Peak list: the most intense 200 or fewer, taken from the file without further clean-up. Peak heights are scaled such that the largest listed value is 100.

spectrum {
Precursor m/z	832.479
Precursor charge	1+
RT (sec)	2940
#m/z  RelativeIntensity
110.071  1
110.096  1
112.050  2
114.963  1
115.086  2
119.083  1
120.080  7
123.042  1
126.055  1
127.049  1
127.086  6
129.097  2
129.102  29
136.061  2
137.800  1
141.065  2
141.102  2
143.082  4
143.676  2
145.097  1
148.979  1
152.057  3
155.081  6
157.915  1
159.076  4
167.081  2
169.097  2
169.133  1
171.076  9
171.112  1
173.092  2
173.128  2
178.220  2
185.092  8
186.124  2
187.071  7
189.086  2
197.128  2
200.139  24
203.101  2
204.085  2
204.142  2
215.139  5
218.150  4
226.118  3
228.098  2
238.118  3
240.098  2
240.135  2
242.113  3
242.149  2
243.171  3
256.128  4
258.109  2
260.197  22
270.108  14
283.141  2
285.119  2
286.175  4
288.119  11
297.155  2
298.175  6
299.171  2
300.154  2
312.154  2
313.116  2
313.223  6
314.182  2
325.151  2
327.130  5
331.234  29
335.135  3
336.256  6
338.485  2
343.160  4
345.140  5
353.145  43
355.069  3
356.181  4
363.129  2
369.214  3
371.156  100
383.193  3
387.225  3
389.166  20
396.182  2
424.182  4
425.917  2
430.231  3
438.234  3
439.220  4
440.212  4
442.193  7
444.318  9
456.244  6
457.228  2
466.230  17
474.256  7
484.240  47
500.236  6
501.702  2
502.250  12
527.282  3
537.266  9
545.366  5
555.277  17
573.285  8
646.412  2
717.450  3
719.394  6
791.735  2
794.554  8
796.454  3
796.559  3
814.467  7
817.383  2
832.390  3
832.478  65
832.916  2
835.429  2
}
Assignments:
371.156: b4-H2O
832.478: p
484.240: b5-H2O
331.234: y3
200.139: int. AK
260.197: y2
389.166: b4
555.277: b6-H2O
502.250: b5
288.119: b3
444.318: y4
573.285: b6
185.092: int. TT-H2O
814.467: p-H2O
474.256: a5
187.071: b2
313.223: y3-H2O
155.081: int. AT-H2O
545.366: y5
215.139: int. TI
159.076: a2
286.175: int. TIA
387.225: int. ATTI
717.450: y7
646.412: y6
203.101: int. TT
173.092: int. AT
197.128: int. TI-H2O
145.097: int. AT-CO
Proposed peptide: DATTIAKI (prob. 99%)
Modifications: none
Molecular formula: C36H65N9O13
Matched intensity: 55%
Backbone bonds with an ion: 6 of 7
Protein's organism: Homo sapiens
Precursor neutral mass: 831.472 Da
Order not fixed by the main ion series: K7-I8

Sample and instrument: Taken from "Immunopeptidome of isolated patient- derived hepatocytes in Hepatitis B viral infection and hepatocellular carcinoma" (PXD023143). Species: Homo sapiens. Sample details: extract: HLA-I bound peptides (immunoprecipitation). No digest: the peptides were measured without adding a protease. Measured on Orbitrap Fusion Lumos (HCD).